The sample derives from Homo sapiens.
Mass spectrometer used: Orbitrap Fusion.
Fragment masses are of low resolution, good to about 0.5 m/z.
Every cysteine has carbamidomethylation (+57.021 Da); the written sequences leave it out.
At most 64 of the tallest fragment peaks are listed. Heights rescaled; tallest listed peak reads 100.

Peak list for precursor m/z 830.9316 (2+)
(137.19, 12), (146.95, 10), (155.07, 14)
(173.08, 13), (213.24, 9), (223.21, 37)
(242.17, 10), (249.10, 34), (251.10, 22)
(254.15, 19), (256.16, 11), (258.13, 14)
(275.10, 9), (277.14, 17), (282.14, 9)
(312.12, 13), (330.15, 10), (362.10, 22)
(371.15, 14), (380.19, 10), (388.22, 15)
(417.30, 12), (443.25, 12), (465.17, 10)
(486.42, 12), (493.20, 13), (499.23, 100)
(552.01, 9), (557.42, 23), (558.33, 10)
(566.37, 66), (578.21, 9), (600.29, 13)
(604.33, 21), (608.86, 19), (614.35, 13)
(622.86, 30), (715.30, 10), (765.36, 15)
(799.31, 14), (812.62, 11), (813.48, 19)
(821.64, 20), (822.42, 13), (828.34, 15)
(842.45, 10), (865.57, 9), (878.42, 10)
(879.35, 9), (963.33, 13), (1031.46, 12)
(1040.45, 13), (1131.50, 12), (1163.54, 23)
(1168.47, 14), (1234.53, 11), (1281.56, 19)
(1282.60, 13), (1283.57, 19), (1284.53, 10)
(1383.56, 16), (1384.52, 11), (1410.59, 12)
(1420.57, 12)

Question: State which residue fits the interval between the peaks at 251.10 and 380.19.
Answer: The residue matching the gap of 129.09 is glutamate (E), residue mass 129.04.

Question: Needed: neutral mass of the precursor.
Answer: Computed: 1659.849 Da. Method: (m/z − 1.00728) × 2.

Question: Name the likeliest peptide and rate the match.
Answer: HIELHTDGNNIYVK(+8) - secure

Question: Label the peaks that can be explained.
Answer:
* 566.37 = b10^2
* 223.21 = a2
* 622.86 = b11^2
* 362.10 = b3-18
* 251.10 = b2
* 254.15 = y2
* 1281.56 = y11
* 828.34 = b7-18
* 1168.47 = y10
* 155.07 = y1
* 493.20 = b4
* 1282.60 = y11+i
* 1031.46 = y9
* 417.30 = y3
* 1410.59 = y12
* 1131.50 = b10
* 380.19 = b3
* 465.17 = a4